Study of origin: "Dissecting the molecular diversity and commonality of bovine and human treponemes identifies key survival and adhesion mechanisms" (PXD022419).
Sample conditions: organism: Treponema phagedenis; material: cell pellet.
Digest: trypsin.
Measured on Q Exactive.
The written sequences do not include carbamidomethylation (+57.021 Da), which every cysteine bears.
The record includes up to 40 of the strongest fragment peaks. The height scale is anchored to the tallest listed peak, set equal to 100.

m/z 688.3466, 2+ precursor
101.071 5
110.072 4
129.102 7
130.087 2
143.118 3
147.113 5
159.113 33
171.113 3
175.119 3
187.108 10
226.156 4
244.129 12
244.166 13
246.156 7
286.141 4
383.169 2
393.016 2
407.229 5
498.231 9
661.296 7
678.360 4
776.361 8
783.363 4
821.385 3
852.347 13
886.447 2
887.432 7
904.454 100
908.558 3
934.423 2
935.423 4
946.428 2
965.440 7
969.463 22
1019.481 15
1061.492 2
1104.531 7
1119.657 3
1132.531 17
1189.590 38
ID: SVGLDPERDYPK (confidence 99%)
Error: +0.5 ppm
Matched intensity: 81%
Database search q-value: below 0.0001
Protein match: ABC transporter, solute-binding protein (FUT82_04000, A0A0B7GWG8)
Location: 159-170
Precursor neutral mass: 1374.679 Da
Order taken from the database: S1-V2, P6-E7, R8-D9
Peak assignments:
101.071 5 ?
110.072 4 ?
129.102 7 y(1)-18
130.087 2 y(1)-17
143.118 3 GL-28 internal
147.113 5 y(1)
159.113 33 a(2)
171.113 3 GL internal
175.119 3 ?
187.108 10 b(2)
226.156 4 y(2)-18
244.129 12 b(3)
244.166 13 y(2)
246.156 7 ?
286.141 4 GLD internal
383.169 2 ?
393.016 2 ?
407.229 5 y(3)
498.231 9 DPER internal
661.296 7 PERDY internal
678.360 4 y(5)
776.361 8 ?
783.363 4 ?
821.385 3 ?
852.347 13 ?
886.447 2 y(7)-18
887.432 7 y(7)-17
904.454 100 y(7)
908.558 3 ?
934.423 2 ?
935.423 4 ?
946.428 2 ?
965.440 7 ?
969.463 22 b(9)
1019.481 15 y(8)
1061.492 2 ?
1104.531 7 a(10)
1119.657 3 ?
1132.531 17 b(10)
1189.590 38 y(10)